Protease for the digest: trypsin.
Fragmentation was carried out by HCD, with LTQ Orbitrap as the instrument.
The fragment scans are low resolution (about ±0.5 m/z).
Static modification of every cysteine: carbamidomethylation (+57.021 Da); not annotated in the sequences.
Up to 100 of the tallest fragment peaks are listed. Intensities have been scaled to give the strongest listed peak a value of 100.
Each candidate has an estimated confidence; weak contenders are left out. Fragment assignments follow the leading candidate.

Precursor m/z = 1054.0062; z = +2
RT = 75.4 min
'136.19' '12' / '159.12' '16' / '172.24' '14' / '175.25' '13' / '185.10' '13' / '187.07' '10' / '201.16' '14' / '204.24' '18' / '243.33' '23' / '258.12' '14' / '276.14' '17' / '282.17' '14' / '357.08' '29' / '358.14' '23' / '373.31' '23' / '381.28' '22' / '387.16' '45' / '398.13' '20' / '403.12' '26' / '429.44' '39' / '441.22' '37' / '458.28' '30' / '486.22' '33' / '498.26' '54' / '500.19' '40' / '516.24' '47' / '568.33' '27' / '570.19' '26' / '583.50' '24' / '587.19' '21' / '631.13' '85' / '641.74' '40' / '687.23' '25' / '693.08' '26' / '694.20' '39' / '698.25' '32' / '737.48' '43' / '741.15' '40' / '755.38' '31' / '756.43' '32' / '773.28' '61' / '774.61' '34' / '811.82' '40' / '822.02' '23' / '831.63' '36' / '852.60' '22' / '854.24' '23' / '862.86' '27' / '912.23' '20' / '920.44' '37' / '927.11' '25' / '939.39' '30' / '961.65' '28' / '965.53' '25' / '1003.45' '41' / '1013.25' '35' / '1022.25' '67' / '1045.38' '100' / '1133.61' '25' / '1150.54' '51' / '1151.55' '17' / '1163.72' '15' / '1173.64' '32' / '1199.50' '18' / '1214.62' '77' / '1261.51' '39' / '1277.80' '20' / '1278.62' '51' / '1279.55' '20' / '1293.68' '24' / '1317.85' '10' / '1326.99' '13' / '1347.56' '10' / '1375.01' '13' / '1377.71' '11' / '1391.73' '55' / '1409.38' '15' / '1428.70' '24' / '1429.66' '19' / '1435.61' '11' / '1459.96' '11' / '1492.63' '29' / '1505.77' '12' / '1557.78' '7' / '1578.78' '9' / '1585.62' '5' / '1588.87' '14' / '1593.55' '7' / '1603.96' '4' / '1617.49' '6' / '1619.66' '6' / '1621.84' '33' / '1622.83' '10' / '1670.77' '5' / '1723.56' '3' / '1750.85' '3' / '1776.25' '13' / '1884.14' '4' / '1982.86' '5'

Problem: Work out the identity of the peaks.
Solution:
ion	m/z
a2	159.12
b2	187.07
b3	258.12
y2	276.14
b4	373.31
a5	458.28
b5	486.22
a6	587.19
y5	631.13
b7-H2O	698.25
y14^2+	811.82
y7	831.63
y9	1003.45
precursor-H2O^2+	1045.38
y10-NH3	1133.61
y10	1150.54
y10 isotope	1151.55
y11	1278.62
y11 isotope	1279.55
y12	1391.73
y13	1492.63
y14-H2O	1603.96
y14	1621.84
y14 isotope	1622.83

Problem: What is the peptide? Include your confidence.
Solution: VSADLETIQM[Oxidation]TASLAM[Oxidation]HEK
Match confidence: probable